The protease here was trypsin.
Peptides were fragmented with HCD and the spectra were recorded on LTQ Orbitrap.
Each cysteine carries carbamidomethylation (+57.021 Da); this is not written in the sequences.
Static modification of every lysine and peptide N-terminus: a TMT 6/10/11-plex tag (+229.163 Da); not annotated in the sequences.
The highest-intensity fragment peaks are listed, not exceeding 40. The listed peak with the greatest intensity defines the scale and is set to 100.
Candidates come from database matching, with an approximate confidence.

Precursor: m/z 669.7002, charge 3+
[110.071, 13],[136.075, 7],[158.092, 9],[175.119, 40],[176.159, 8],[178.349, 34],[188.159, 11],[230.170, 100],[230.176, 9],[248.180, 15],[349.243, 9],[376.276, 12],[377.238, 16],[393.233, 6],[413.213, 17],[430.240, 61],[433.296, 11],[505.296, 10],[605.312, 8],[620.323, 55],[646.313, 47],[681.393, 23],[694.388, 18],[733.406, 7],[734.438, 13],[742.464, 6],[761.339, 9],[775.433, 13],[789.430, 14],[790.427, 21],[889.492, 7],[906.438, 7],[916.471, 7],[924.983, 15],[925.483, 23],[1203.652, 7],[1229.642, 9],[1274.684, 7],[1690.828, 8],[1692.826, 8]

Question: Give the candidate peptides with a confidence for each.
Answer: FQDLGVKN[Deamidated]SEPSAR
Confidence: high, 99%

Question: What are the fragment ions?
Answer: 158.092 is y1-NH3 | 175.119 is y1 | 230.170 is whole tag | 349.243 is a1 | 377.238 is b1 | 413.213 is y4-NH3 | 430.240 is y4 | 505.296 is b2 | 620.323 is b3 | 646.313 is y6 | 681.393 is b8^2 | 694.388 is y11^2 | 733.406 is b4 | 761.339 is y7 | 789.430 is b10^2 | 790.427 is b5 | 889.492 is b6 | 1274.684 is y10

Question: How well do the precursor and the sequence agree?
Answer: Theory gives m/z 669.7019; the error is then -2.5 ppm.

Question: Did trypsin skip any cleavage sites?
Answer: 1 skipped, after K7.

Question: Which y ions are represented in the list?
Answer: y1, y4, y6, y7, y10 and y11.